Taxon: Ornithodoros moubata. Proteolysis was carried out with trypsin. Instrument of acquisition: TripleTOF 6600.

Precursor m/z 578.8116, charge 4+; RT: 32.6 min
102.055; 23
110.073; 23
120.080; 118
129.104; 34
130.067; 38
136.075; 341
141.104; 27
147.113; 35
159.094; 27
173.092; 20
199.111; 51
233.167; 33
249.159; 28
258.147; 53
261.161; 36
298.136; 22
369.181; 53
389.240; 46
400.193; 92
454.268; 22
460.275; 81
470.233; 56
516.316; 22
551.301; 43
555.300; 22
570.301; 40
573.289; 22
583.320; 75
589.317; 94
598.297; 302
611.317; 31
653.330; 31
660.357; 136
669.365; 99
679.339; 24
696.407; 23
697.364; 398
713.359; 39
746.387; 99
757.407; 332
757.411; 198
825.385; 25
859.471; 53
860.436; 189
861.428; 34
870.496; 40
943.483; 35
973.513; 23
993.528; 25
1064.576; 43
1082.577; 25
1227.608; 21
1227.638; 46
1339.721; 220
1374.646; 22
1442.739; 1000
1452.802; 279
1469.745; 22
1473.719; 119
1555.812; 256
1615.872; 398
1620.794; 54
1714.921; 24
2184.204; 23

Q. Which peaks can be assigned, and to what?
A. 147.113 [y1] | 389.240 [y3] | 460.275 [y4] | 589.317 [y5] | 660.357 [y6] | 757.411 [y7] | 870.496 [y8] | 1082.577 [y10] | 1339.721 [y12] | 1452.802 [y13] | 1615.872 [y14] | 1714.921 [y15] | 400.193 [b3] | 598.297 [b5] | 697.364 [b6] | 860.436 [b7] | 973.513 [b8] | 1442.739 [b12] | 1555.812 [b13] | 129.104 [y1-H2O] | 258.147 [y2-H2O] | 130.067 [y2-NH3(2+)] | 1064.576 [y10-H2O] | 713.359 [b12-NH3(2+)] | 102.055 [a1] | 570.301 [a5] | 669.365 [a6] | 199.111 [internal-PT] | 298.136 [internal-PAE] | 369.181 [internal-PAEA] | 470.233 [internal-TRPD] | 136.075 [imm. Y] | 861.428 [b7 13C]

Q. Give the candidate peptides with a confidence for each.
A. (+42.01)-SNRPTVYLTRPDIPAEALEK
How sure: very strong
Competing matches: nothing close

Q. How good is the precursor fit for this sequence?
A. The expected m/z is 578.8116, making the error 0.0 ppm.

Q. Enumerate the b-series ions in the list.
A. b3, b5, b6, b7, b8, b12 and b13.

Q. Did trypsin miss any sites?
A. Zero missed sites.

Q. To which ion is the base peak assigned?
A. m/z: 1442.739 | Ion: b12 | Description: the first 12 residues (SNRPTVYLTRPD), charge 1+